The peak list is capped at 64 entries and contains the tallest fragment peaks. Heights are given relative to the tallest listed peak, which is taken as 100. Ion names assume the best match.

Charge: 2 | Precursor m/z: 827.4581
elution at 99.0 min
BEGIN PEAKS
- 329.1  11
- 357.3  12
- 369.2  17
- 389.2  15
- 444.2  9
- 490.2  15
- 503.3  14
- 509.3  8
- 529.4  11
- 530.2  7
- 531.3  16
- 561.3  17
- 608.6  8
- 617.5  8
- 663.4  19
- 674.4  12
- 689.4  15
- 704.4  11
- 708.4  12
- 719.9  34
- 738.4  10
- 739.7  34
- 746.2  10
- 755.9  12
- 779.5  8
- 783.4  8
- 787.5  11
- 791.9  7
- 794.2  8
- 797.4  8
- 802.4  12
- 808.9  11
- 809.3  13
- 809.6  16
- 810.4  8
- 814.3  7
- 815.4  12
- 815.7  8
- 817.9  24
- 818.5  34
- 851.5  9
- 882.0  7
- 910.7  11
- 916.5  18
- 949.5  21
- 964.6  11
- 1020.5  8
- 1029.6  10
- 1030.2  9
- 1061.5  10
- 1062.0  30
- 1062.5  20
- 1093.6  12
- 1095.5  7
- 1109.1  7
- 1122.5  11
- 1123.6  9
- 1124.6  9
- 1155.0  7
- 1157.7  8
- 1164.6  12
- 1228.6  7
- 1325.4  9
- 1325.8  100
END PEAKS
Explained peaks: y4 389.2, y5 +T 490.2, y6 +A 561.3, y7 +L 674.4, y8 +I 787.5, y9 +E 916.5, y10 +I 1029.6, y11 +Q 1157.7, y12 +A 1228.6, y13 +P 1325.8, y13^2 663.4, y14^2 +L 719.9, b3 +TNL 329.1, b7 738.4, b10 +EIL 1093.6, b11 +A 1164.6, precursor-H2O^2 818.5
Rank 1: TNLPAQIEILATAGNK 99%
Matched intensity: 39%
Protein: fumarate hydratase (AB1Y20_002565, A0AB34J9P3)
Residues: 184-199
Organism: Prymnesium parvum
Neutral mass: 1652.902 Da

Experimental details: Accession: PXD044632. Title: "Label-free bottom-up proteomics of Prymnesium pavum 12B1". Organism of origin: Prymnesium parvum. Lyophilized cells lysed in urea/SDS buffer, sonicated, reduced (DTT), alkylated (IAA), trypsin digested; nanoLC C18 (150 mm) 183-min gradient, Orbitrap Fusion positive mode, data-dependent HCD with ion-trap MS2. Recorded for this sample: strain: 12B1; material: lyophilized cell pellet; extract: tryptic peptides (urea/SDS lysate). Digestion was done with trypsin. Instrument: Orbitrap Fusion; fragmentation: CID. Low-resolution MS/MS; allow 0.5 m/z on fragment masses.